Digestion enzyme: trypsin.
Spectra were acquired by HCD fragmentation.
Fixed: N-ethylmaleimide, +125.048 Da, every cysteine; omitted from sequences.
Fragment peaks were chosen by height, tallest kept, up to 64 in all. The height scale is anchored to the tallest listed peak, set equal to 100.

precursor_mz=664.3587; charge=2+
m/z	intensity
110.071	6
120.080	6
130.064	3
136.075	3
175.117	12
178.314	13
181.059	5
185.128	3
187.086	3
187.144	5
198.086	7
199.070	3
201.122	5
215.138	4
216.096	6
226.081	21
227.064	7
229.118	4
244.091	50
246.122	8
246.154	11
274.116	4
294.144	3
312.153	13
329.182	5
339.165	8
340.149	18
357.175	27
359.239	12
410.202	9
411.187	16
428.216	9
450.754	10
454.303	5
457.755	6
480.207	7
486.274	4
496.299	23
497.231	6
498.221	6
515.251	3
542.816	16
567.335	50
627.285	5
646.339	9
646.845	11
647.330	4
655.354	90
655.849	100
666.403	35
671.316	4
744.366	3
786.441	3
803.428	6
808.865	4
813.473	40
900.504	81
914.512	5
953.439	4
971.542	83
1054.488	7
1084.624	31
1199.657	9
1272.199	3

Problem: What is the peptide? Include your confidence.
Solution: QDIASFVAHLAR, probability 99%

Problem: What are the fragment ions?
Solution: {"imm. H": 110.071, "imm. F": 120.080, "y1": 175.117, "internal IA": 185.128, "internal DI-CO": 201.122, "a2": 216.096, "b2-H2O": 226.081, "b2-NH3": 227.064, "internal DI": 229.118, "b2": 244.091, "y2": 246.154, "a3": 329.182, "b3-H2O": 339.165, "b3-NH3": 340.149, "b3": 357.175, "y3": 359.239, "b4-H2O": 410.202, "b4-NH3": 411.187, "b4": 428.216, "y8²⁺": 450.754, "y9²⁺": 486.274, "y4": 496.299, "b5-H2O": 497.231, "b5-NH3": 498.221, "b5": 515.251, "y10²⁺": 542.816, "y5": 567.335, "parent-H2O²⁺": 655.354, "parent-NH3²⁺": 655.849, "y6": 666.403, "y7": 813.473, "y8": 900.504, "y9": 971.542, "y10": 1084.624, "y11": 1199.657}